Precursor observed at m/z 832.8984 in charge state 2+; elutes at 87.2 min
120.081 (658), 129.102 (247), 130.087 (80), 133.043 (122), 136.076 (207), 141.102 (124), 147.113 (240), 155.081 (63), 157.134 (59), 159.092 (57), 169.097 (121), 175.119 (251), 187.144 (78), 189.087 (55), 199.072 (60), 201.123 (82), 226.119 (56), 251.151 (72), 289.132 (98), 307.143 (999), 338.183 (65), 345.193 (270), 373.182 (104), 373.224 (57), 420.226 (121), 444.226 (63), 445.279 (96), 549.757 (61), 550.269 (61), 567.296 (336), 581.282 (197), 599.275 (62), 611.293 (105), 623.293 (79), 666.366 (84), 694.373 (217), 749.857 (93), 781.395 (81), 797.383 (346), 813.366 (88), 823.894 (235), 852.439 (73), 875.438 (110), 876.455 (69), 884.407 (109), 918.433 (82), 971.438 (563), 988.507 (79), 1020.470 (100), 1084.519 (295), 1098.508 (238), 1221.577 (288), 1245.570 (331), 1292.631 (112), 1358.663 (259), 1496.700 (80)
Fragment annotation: y1+ +K (147.113) | y2+ +C[Carbamidomethyl] (307.143) | y3+ +L (420.226) | y4+ +F (567.296) | y6+ +MD (813.366) | y7+ +A (884.407) | y8+ +S (971.438) | y9+ +L (1084.519) | y10+ +H (1221.577) | y10++ (611.293) | y11+ +A (1292.631) | y13+ +GF (1496.700) | y14++ +P (797.383) | b2+ +AP (169.097) | b3+ +G (226.119) | b4+ +F (373.182) | b5+ +A (444.226) | b6+ +H (581.282) | b7+ +L (694.373) | b8+ +S (781.395) | b9+ +A (852.439) | b11+ +MD (1098.508) | b11++ (549.757) | b12+ +F (1245.570) | b12++ (623.293) | b13+ +L (1358.663) | y1-H2O+ (129.102) | y1-NH3+ (130.087) | y2-H2O+ (289.132) | y4-NH3+ (550.269) | a2+ (141.102) | a4+ (345.193) | parent-H2O++ (823.894) | internal PG (155.081) | internal LS (201.123) | internal HL (251.151) | internal HLS (338.183) | imm(F) (120.081) | imm(C(cam)) (133.043)
Top hit: APGFAHLSAMDFLC[Carbamidomethyl]K (99%)
Mods: carbamidomethylation on C14 | Calculated monoisotopic mass: 1663.7851 Da | Mass error: -1.7 ppm | Cleavages seen: 13 of 14 | From protein: NADH-quinone oxidoreductase subunit D (nuoD, A0ABX6EFX7) | Position in protein: 369-383 | Measured neutral mass: 1663.782 Da | Order not fixed by the main ion series: M10-D11

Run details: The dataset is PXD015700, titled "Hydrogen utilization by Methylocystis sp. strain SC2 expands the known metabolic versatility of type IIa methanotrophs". Source species: Methylocystis hydrogenophila. Sample conditions: strain: SC2; material: cells. Protein cleavage by trypsin. Note that the instrument was Q Exactive.